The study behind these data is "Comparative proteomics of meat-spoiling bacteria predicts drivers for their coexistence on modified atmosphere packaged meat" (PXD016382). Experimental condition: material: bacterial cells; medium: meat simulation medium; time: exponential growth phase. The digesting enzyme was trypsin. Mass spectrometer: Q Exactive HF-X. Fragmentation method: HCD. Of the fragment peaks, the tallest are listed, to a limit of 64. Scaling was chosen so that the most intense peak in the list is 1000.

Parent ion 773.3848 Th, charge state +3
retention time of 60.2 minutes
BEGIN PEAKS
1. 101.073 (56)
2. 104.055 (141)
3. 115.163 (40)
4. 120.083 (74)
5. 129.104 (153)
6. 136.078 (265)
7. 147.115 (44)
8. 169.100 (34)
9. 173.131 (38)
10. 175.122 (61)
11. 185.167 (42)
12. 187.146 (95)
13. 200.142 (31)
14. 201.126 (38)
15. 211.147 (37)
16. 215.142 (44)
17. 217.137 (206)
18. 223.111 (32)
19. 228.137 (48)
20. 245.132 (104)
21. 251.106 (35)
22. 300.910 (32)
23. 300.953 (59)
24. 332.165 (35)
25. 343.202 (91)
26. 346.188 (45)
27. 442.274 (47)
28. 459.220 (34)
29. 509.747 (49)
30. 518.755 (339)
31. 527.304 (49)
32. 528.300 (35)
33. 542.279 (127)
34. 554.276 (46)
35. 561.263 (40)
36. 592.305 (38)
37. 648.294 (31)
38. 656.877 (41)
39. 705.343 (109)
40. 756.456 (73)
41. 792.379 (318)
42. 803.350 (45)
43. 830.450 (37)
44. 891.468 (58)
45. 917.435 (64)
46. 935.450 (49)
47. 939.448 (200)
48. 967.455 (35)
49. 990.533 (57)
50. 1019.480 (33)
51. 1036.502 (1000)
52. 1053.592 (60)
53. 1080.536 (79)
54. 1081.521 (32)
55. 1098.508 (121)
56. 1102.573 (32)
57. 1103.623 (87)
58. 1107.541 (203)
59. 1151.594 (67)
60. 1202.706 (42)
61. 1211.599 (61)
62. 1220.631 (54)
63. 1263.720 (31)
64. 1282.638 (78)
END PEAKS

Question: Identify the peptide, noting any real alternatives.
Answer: MKEAGMSLSYLAPFSYGFYR (99%)

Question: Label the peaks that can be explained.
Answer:
104.06	Imm-M
120.08	Imm-F
136.08	Imm-Y
169.10	internal AP
173.13	internal SL-CO
175.12	y1+
201.13	internal SL
217.14	internal PF-CO
223.11	internal SY-CO
245.13	internal PF
251.11	internal SY
332.17	internal PFS
459.22	b9-H2O++
509.75	y8-H2O++
518.76	y8++
542.28	y4+
554.28	y9++
648.29	b6+
705.34	y5+
792.38	y6+
917.44	b17++
935.45	b9+
939.45	y7+
1019.48	y8-NH3+
1036.50	y8+
1098.51	b10+
1107.54	y9+
1211.60	b11+
1220.63	y10+
1282.64	b12+